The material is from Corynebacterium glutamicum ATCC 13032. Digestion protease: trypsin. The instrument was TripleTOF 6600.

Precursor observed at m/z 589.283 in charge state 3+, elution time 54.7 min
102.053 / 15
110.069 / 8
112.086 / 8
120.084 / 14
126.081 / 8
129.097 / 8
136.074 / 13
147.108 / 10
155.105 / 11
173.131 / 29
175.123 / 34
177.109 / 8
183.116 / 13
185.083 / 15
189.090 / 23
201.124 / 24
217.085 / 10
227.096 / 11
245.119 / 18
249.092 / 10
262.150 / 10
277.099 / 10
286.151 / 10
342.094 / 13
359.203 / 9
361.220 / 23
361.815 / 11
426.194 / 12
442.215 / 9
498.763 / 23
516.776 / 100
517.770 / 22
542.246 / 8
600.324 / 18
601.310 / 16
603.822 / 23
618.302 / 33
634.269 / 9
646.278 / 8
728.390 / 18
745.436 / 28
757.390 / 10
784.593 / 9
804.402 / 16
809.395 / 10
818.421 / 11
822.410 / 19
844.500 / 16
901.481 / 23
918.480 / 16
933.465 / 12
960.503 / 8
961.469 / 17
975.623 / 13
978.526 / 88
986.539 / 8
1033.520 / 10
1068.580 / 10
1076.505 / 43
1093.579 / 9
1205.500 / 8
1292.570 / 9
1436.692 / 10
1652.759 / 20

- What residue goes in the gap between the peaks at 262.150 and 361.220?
  Delta = 99.070; match: valine (V) (residue mass 99.068).

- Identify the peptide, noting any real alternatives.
  LSEDDLDGFRQEVSR
Est. probability: 99%

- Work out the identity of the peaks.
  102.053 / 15 none
110.069 / 8 none
112.086 / 8 imm(R-NH3)
120.084 / 14 imm(F)
126.081 / 8 none
129.097 / 8 none
136.074 / 13 none
147.108 / 10 none
155.105 / 11 none
173.131 / 29 a2
175.123 / 34 none
177.109 / 8 none
183.116 / 13 b2-H2O
185.083 / 15 none
189.090 / 23 none
201.124 / 24 b2
217.085 / 10 none
227.096 / 11 none
245.119 / 18 none
249.092 / 10 none
262.150 / 10 y2
277.099 / 10 none
286.151 / 10 none
342.094 / 13 none
359.203 / 9 none
361.220 / 23 y3
361.815 / 11 none
426.194 / 12 none
442.215 / 9 none
498.763 / 23 none
516.776 / 100 none
517.770 / 22 none
542.246 / 8 none
600.324 / 18 none
601.310 / 16 none
603.822 / 23 y10++
618.302 / 33 none
634.269 / 9 none
646.278 / 8 none
728.390 / 18 none
745.436 / 28 none
757.390 / 10 y6-NH3
784.593 / 9 none
804.402 / 16 none
809.395 / 10 none
818.421 / 11 none
822.410 / 19 none
844.500 / 16 none
901.481 / 23 none
918.480 / 16 none
933.465 / 12 none
960.503 / 8 y8-H2O
961.469 / 17 y8-NH3
975.623 / 13 none
978.526 / 88 y8
986.539 / 8 none
1033.520 / 10 none
1068.580 / 10 none
1076.505 / 43 y9-NH3
1093.579 / 9 none
1205.500 / 8 none
1292.570 / 9 none
1436.692 / 10 y12
1652.759 / 20 y14

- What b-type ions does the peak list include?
  b2.

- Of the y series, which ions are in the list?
  y2, y3, y8, y10, y12 and y14.

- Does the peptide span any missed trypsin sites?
  The enzyme failed to cut after R10, giving a count of 1.

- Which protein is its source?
  Pyruvate dehydrogenase E1 component (aceE, Q8NNF6), residues 179 to 193.